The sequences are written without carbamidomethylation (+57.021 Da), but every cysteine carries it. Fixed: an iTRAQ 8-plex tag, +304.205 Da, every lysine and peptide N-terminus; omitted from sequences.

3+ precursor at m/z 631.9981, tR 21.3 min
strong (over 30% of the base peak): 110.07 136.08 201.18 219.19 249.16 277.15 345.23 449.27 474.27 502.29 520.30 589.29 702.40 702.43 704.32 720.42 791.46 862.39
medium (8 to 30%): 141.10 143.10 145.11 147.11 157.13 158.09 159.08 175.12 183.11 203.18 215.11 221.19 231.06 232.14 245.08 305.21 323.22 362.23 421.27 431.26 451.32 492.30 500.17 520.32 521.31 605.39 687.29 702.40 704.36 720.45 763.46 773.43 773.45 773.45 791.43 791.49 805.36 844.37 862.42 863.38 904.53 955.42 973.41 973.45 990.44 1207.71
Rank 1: GSALSALQGTN[Deamidated]DEIGR
Chance of being right: 0.99
Modifications: deamidation on N11
Chemical formula: C71[13C]7H132N23[15N]O30
Mass error: -1.1 ppm
Matched intensity: 57%
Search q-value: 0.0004
Precursor neutral mass: 1892.972 Da
Peak labels: 158.09 -> y1-NH3; 159.08 -> int. SA; 175.12 -> y1; 215.11 -> y2-NH3; 231.06 -> int. N[Deamidated]D; 232.14 -> y2; 245.08 -> int. DE; 345.23 -> y3; 362.23 -> b1; 421.27 -> a2; 431.26 -> b2-H2O; 449.27 -> b2; 474.27 -> y4; 492.30 -> a3; 502.29 -> b3-H2O; 520.30 -> b3; 589.29 -> y5; 687.29 -> y6-NH3; 702.40 -> b5-H2O; 704.32 -> y6; 720.42 -> b5; 763.46 -> a6; 773.45 -> b6-H2O; 791.46 -> b6; 805.36 -> y7; 844.37 -> y8-H2O; 862.39 -> y8; 904.53 -> b7; 973.41 -> y9-NH3; 990.44 -> y9

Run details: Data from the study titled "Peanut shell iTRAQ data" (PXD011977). The sample originates from Arachis hypogaea. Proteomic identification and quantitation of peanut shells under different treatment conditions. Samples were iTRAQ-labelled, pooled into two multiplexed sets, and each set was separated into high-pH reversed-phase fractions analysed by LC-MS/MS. Sample details: run type: fraction series; material: shell; extract: high-pH reversed-phase peptide fraction; itraq channels: mixed treatment conditions. Cleavage enzyme: trypsin. Tandem mass spectra were obtained on TripleTOF 5600.